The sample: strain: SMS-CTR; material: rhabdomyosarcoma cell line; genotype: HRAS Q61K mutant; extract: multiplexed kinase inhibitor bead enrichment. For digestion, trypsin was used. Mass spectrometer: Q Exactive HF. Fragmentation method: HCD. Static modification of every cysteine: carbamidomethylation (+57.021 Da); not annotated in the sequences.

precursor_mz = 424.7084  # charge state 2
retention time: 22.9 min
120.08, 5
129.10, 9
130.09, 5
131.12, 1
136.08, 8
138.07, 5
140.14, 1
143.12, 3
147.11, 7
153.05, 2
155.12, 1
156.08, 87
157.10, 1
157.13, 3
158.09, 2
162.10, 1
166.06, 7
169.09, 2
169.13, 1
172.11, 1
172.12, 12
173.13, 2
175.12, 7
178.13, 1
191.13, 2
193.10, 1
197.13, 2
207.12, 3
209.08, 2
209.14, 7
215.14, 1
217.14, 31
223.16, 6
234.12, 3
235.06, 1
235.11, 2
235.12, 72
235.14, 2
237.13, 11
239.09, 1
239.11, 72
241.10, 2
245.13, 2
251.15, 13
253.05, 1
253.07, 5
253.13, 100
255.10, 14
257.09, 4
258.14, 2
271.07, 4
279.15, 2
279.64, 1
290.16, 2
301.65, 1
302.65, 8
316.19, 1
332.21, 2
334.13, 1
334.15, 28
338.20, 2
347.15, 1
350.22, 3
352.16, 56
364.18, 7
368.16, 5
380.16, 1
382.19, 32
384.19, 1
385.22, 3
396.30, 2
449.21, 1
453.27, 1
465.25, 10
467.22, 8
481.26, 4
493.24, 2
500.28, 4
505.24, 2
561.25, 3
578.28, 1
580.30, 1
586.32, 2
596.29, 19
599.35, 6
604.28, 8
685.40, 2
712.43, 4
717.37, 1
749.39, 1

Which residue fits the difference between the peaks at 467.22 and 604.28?
The spacing comes out at 137.06. That corresponds to histidine (H), residue mass 137.06.

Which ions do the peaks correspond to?
253.13: y2
156.08: y1
235.12: y2-H2O
352.16: int. HVD
382.19: b3
217.14: a2
596.29: b5
251.15: int. LH
237.13: int. HV
465.25: int. LHVD
302.65: y5(2+)
604.28: y5
467.22: y4
209.14: int. HV-CO
364.18: b3-H2O
223.16: int. LH-CO
368.16: y3
138.07: y1-H2O
481.26: b4
350.22: int. LHV
245.13: b2
453.27: a4
717.37: y6
449.21: y4-H2O
578.28: b5-H2O

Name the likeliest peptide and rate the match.
MLHVDPH
ID confidence: near certain

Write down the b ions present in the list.
b2, b3, b4 and b5.

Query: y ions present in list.
y1, y2, y3, y4, y5 and y6.

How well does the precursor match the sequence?
With a calculated m/z of 424.7078, the error comes to +1.4 ppm.